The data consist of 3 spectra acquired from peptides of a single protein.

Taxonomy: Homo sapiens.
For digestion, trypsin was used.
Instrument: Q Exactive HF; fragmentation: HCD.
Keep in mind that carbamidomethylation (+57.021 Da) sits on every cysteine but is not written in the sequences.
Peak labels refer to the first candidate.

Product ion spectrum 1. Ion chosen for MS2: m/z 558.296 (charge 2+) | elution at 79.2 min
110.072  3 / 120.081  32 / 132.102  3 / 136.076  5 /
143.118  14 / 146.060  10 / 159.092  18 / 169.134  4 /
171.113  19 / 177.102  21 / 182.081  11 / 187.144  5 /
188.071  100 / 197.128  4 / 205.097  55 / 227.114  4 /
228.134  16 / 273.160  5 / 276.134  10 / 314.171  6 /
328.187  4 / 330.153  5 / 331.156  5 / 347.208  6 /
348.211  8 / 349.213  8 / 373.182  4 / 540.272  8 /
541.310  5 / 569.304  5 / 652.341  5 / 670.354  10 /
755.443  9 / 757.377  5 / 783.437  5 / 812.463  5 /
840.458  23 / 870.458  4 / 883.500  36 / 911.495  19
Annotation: 205.097 = y1, 883.500 = a9, 840.458 = b8, 911.495 = b9, 159.092 = imm. W, 670.354 = b6, 276.134 = y2, 755.443 = a7, 541.310 = a5, 569.304 = b5, 783.437 = b7, 652.341 = b6-H2O, 812.463 = a8, 373.182 = b3, 227.114 = b2-NH3
Putative IDs:
#1 SREPVTLGAW	high, 99%

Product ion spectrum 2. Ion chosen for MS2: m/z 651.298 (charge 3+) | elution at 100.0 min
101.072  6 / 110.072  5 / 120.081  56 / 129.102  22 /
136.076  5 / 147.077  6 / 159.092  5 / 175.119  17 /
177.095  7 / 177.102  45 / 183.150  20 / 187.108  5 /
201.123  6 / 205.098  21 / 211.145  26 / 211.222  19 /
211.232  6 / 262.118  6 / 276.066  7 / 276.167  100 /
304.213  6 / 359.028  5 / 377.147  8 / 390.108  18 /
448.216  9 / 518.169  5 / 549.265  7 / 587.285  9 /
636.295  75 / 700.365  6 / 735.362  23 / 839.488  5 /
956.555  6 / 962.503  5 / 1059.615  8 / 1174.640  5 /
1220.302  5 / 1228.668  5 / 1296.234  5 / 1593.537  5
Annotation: 276.167 = y2, 636.295 = y6, 120.081 = imm. F, 177.102 = a2, 211.145 = internal PL, 735.362 = y7, 205.098 = b2, 183.150 = internal PL-CO, 390.108 = internal CDN, 175.119 = y1, 448.216 = y4, 587.285 = b6, 377.147 = b4, 276.066 = internal CD, 549.265 = y5, 101.072 = imm. Q, 262.118 = b3, 700.365 = b7, 518.169 = internal CDNQ, 187.108 = internal VS
Putative IDs:
#1 GFGDPLICDNQVSTGDTR	high, 99%

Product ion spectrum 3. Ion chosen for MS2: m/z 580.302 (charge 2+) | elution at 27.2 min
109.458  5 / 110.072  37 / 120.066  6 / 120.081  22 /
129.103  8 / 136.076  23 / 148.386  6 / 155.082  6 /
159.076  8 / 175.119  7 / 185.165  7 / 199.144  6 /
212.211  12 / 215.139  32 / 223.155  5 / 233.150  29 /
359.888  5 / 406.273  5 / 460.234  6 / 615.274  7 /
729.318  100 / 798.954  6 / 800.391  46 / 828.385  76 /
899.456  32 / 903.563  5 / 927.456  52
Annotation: 729.318 = b6, 828.385 = b7, 927.456 = b8, 800.391 = a7, 215.139 = y2-H2O, 899.456 = a8, 233.150 = y2, 615.274 = b5, 120.066 = y1, 199.144 = internal VV
Putative IDs:
#1 REEEANVVLT	high, 99%

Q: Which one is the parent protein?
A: Agrin (AGRN, O00468).